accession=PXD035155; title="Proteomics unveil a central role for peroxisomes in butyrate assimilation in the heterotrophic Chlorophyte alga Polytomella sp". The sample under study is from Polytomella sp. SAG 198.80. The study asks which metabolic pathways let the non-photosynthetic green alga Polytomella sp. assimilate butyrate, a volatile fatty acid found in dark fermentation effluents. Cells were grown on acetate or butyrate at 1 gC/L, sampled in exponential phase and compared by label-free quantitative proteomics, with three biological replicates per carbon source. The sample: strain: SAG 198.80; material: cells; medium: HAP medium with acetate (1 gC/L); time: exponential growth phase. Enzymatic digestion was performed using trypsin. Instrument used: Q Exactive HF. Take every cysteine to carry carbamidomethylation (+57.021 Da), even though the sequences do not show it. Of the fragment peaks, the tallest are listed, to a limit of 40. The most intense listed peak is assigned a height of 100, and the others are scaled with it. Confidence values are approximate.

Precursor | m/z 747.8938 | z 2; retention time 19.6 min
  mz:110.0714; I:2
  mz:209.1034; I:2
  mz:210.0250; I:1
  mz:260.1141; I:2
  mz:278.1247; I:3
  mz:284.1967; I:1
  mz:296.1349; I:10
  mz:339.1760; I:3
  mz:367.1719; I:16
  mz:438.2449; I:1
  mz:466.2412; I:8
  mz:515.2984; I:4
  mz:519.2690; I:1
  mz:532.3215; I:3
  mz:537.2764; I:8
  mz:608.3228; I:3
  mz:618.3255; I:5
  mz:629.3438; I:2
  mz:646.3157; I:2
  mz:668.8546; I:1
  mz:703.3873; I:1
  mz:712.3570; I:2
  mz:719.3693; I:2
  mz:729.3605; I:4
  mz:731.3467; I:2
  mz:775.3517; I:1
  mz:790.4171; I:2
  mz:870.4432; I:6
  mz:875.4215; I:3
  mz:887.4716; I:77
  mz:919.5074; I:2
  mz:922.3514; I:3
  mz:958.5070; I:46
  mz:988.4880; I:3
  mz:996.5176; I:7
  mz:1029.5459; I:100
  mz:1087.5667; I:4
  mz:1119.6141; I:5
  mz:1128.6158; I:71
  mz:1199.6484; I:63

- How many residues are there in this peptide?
  The peptide is 15 residues long.

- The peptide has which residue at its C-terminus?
  R (arginine).

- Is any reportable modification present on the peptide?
  Nope.

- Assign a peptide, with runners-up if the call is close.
  ASHAVAAPSGNPFLR
ID confidence: high, 99%

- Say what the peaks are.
  110.0714 imm. H | 209.1034 internal HA | 278.1247 b3-H2O | 296.1349 b3 | 339.1760 a4 | 367.1719 b4 | 438.2449 a5 | 466.2412 b5 | 515.2984 y4-NH3 | 519.2690 b6-H2O | 532.3215 y4 | 537.2764 b6 | 629.3438 y5-NH3 | 668.8546 y13^2+ | 703.3873 y6 | 790.4171 y7 | 870.4432 y8-NH3 | 887.4716 y8 | 958.5070 y9 | 1029.5459 y10 | 1128.6158 y11 | 1199.6484 y12

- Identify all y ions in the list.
  y4, y6, y7, y8, y9, y10, y11, y12 and y13.

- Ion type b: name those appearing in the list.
  b3, b4, b5 and b6.